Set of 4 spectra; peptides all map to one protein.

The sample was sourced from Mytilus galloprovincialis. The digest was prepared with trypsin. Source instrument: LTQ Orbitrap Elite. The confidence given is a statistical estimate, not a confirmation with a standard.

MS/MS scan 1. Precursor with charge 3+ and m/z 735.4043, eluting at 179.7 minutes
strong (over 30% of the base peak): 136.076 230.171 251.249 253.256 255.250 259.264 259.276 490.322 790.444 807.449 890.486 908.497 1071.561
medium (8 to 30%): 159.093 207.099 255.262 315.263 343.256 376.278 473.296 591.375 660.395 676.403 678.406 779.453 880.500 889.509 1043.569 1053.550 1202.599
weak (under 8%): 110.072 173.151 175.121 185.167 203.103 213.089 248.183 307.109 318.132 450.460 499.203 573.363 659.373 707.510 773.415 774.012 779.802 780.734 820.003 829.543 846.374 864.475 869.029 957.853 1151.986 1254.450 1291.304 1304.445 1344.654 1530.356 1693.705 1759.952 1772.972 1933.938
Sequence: (+229.16)-LFTSETYMLVNWNK(+229.16)
Chance of being right: 0.99
Lower-ranked matches: none close
Annotated peaks:
- 136.076: imm. Y
- 159.093: imm. W
- 230.171: whole tag
- 315.263: a1
- 318.132: int(TSE)
- 343.256: b1
- 376.278: y1
- 473.296: y2-NH3
- 490.322: b2
- 573.363: b3-H2O
- 591.375: b3
- 659.373: y3-NH3
- 660.395: b4-H2O
- 676.403: y3
- 678.406: b4
- 773.415: y4-NH3
- 779.453: a5
- 790.444: y4
- 807.449: b5
- 880.500: a6
- 889.509: y5
- 890.486: b6-H2O
- 908.497: b6
- 1043.569: a7
- 1053.550: b7-H2O
- 1071.561: b7
- 1202.599: b8

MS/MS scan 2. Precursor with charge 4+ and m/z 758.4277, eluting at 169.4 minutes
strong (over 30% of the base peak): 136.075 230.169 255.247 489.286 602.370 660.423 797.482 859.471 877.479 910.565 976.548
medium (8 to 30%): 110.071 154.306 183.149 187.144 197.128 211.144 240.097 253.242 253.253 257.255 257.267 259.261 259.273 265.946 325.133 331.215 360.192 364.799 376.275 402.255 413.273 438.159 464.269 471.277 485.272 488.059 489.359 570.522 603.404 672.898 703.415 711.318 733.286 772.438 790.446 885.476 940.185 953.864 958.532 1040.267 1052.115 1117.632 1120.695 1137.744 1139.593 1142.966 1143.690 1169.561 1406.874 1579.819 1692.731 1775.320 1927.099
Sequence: (+229.16)-TASLTSSVYLTLSENNPLIHGNLK(+229.16)
Chance of being right: 0.99
Lower-ranked matches: none close
Annotated peaks:
- 110.071: imm. H
- 136.075: imm. Y
- 183.149: int(PL-CO)
- 211.144: int(PL)
- 230.169: whole tag
- 331.215: b1
- 376.275: y1
- 402.255: b2
- 471.277: b3-H2O
- 489.286: b3
- 489.359: y2
- 602.370: b4
- 603.404: y3
- 660.423: y4
- 703.415: b5
- 772.438: b6-H2O
- 790.446: b6
- 797.482: y5
- 859.471: b7-H2O
- 877.479: b7
- 910.565: y6
- 958.532: b8-H2O
- 976.548: b8
- 1120.695: y8

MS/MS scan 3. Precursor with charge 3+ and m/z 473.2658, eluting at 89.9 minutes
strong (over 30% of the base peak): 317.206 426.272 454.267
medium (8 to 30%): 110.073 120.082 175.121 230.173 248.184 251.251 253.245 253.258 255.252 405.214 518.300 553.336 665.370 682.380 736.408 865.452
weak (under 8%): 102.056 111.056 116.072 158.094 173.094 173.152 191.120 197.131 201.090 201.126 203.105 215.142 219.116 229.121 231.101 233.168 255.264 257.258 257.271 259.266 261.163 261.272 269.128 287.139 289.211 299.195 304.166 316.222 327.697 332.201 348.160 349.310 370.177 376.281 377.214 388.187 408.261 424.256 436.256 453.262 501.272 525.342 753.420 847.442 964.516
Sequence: (+229.16)-SHVEAFLTER
Chance of being right: 0.90
Lower-ranked matches: none close
Annotated peaks:
- 102.056: imm. E
- 110.073: imm. H
- 120.082: imm. F
- 158.094: y1-NH3
- 173.094: int(EA-CO)
- 175.121: y1
- 191.120: int(AF-CO)
- 197.131: int(LT-H2O)
- 201.090: int(EA)
- 201.126: int(VE-CO)
- 203.105: int(TE-CO)
- 215.142: int(LT)
- 219.116: int(AF)
- 229.121: int(VE)
- 230.173: whole tag
- 231.101: int(TE)
- 233.168: int(FL-CO)
- 261.163: int(FL)
- 287.139: y2-NH3
- 289.211: a1
- 304.166: y2
- 317.206: b1
- 332.201: int(AFL)
- 348.160: int(EAF)
- 377.214: b5++
- 388.187: y3-NH3
- 405.214: y3
- 426.272: a2
- 436.256: b2-H2O
- 454.267: b2
- 501.272: y4-NH3
- 518.300: y4
- 525.342: a3
- 553.336: b3
- 665.370: y5
- 682.380: b4
- 736.408: y6
- 753.420: b5
- 847.442: y7-H2O
- 865.452: y7
- 964.516: y8

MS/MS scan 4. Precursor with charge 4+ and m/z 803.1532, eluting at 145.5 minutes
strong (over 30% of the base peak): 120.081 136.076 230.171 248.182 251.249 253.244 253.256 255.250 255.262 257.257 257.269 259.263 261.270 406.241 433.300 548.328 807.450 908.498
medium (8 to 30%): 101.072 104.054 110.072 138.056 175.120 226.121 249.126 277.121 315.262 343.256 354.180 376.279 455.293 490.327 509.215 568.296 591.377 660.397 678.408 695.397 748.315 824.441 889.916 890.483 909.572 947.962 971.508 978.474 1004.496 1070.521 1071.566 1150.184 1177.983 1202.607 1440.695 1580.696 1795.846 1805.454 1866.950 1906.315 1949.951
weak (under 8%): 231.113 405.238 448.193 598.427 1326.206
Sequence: (+229.16)-LFTSETYMLVNWNK(+229.16)EDRDSSC(+57.02)R
Chance of being right: 0.99
Lower-ranked matches: none close
Annotated peaks:
- 104.054: imm. M
- 120.081: imm. F
- 136.076: imm. Y
- 175.120: y1
- 230.171: whole tag
- 315.262: a1
- 343.256: b1
- 448.193: y7++
- 490.327: b2
- 509.215: y4
- 591.377: b3
- 660.397: b4-H2O
- 678.408: b4
- 807.450: b5
- 889.916: y12-NH3++
- 890.483: b6-H2O
- 908.498: b6
- 947.962: y13++
- 1004.496: y14++
- 1071.566: b7
- 1202.607: b8
- 1795.846: y12

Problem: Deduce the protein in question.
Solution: VWFD domain-containing protein (MGAL_10B092382A, A0A8B6HNF8).